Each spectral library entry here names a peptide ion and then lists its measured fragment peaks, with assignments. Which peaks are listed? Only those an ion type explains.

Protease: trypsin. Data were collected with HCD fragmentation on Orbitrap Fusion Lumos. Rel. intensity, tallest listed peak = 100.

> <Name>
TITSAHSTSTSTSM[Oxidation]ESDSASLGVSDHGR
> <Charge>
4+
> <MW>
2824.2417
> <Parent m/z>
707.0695
mass	Abund	label
175.119	6	y(1)
187.144	100	a(2)
215.139	21	b(2)
232.141	8	y(2)
235.075	5	internal-SM[Oxidation]
364.118	5	internal-SM[Oxidation]E
364.178	7	y(7) 2+
369.200	28	y(3)
397.184	5	internal-TSAH
420.720	5	y(8) 2+
464.236	5	y(9) 2+
484.224	9	y(4)
543.272	8	y(11) 2+
571.260	35	y(5)
644.298	10	y(13) 2+
670.327	14	y(6)
698.348	5	b(7)
699.817	7	y(14)-H2O 2+
708.815	11	y(14) 2+
727.349	73	y(7)
773.339	8	y(15)-H2O 2+
782.341	6	y(15) 2+
825.855	5	y(16) 2+
826.355	6	y(16) 2+ isotope
840.433	18	y(8)
868.417	8	b(9)-H2O
886.422	6	b(9)
927.458	29	y(9)
969.466	9	b(10)-H2O
987.474	5	b(10)
998.499	11	y(10)
1056.494	8	b(11)-H2O
1085.532	12	y(11)
1157.544	6	b(12)-H2O
1200.559	11	y(12)
1287.589	7	y(13)
END
Confidence: near certain

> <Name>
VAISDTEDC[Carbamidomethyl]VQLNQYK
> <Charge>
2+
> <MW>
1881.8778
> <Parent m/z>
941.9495
mass	Abund	label
129.102	31	y(1)-H2O
130.087	17	y(1)-NH3
136.076	27	immonium Y
143.118	46	a(2)
147.113	29	y(1)
171.113	100	b(2)
173.129	16	internal-IS-CO
201.124	29	internal-IS
217.082	13	internal-DT
228.135	13	internal-VQ
231.098	13	internal-TE
243.109	19	internal-NQ
272.159	12	internal-AIS
284.197	20	b(3)
286.104	15	internal-SDT-H2O
298.140	15	internal-ISD-H2O
304.114	18	internal-SDT
310.177	42	y(2)
316.151	13	internal-ISD
346.125	13	internal-DTE
356.193	24	internal-QLN
420.225	17	y(3)-H2O
421.207	26	y(3)-NH3
438.235	22	y(3)
503.193	11	internal-DC[Carbamidomethyl]VQ
535.253	25	y(4)-NH3
552.279	97	y(4)
648.337	12	y(5)-NH3
665.363	82	y(5)
776.396	41	y(6)-NH3
793.422	68	y(6)
892.491	33	y(7)
1035.503	12	y(8)-NH3
1052.521	46	y(8)
1167.546	52	y(9)
1397.636	36	y(11)
1512.666	26	y(12)
1582.681	18	y(13)-NH3
1599.697	56	y(13)
END
Confidence: near certain